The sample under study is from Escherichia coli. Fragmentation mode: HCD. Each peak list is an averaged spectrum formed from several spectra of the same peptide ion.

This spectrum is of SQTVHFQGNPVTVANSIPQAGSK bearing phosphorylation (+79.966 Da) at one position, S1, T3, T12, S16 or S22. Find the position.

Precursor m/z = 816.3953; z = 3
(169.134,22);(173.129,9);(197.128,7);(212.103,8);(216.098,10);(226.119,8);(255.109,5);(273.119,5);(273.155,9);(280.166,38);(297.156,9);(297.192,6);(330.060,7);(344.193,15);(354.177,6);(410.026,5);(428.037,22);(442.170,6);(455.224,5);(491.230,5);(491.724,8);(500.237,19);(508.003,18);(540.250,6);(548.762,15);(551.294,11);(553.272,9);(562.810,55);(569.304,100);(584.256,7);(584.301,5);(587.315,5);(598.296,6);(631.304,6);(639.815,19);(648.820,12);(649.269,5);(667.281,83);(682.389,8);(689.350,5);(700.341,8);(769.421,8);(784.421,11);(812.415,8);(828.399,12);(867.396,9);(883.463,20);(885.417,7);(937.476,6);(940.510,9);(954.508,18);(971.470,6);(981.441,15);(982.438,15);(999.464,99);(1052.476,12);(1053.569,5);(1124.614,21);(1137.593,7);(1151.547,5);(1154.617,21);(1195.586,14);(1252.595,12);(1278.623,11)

S22 is the site: SQTVHFQGNPVTVANSIPQAGS[+79.9663]K. A fit to y4 at 442.170 and y6 at 667.281 is obtained with S22 and not with S16. Judged by b12(2+) at 648.820, y6 at 667.281 and y10 at 1052.476, the fit is to S22 and not to T12. Looking at b9(2+) at 500.237, y6 at 667.281 and b9 at 999.464, the match is with S22, not with T3.

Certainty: 99%
Peak identities: 169.134 (int(PV-CO)) | 197.128 (int(PV)) | 212.103 (int(NP)) | 216.098 (b2) | 226.119 (int(PQ)) | 255.109 (int(ANS-H2O)) | 273.119 (int(ANS)) | 273.155 (y3-H3PO4) | 297.156 (int(PQA)) | 344.193 (y4-H3PO4) | 354.177 (int(PQAG)) | 442.170 (y4) | 491.724 (b9-NH3(2+)) | 500.237 (b9(2+)) | 540.250 (b10-NH3(2+)) | 548.762 (b10(2+)) | 553.272 (b5) | 569.304 (y6-H3PO4) | 598.296 (b11(2+)) | 639.815 (b12-H2O(2+)) | 648.820 (b12(2+)) | 649.269 (y6-H2O) | 667.281 (y6) | 682.389 (y7-H3PO4) | 689.350 (b13-H2O(2+)) | 700.341 (b6) | 769.421 (y8-H3PO4) | 828.399 (b7) | 867.396 (y8) | 883.463 (y9-H3PO4) | 885.417 (b8) | 954.508 (y10-H3PO4) | 971.470 (a9) | 981.441 (y9) | 982.438 (b9-NH3) | 999.464 (b9) | 1052.476 (y10) | 1053.569 (y11-H3PO4) | 1151.547 (y11) | 1154.617 (y12-H3PO4) | 1195.586 (b11) | 1252.595 (y12) | 1278.623 (b12-H2O)